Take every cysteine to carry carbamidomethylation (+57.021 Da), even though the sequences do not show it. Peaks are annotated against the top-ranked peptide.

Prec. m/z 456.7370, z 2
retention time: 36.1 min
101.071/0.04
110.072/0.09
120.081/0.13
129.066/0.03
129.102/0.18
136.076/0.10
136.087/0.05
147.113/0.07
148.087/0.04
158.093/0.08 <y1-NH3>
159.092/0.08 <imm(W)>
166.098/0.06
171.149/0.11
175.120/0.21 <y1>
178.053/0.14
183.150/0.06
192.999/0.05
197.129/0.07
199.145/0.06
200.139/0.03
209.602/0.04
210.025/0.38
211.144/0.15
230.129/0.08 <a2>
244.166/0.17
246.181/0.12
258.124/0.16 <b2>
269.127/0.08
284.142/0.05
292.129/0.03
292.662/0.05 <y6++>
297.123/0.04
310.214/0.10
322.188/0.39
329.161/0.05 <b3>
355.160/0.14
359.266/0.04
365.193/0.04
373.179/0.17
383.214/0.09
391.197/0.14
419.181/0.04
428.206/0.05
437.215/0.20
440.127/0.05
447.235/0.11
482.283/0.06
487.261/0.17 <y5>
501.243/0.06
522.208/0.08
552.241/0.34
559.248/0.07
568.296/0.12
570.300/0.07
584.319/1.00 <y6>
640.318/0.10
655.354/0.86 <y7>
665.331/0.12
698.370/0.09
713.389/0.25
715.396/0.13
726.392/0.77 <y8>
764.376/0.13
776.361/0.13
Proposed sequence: WAAPSGPAR
Assignment confidence: 99%
Also possible: none
Calculated mass: 911.4613 Da
Mass error: -2.1 ppm
Intensity explained: 38%
Organism: Chlamydomonas reinhardtii
Measured neutral mass: 911.459 Da
Order taken from the database: S5-A8

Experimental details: The sample was sourced from Chlamydomonas reinhardtii. Recorded for this sample: material: isolated lipid droplets; treatment: nitrogen starvation; genotype: abhd1-2 knockout. Digest: trypsin. Run on Q Exactive HF.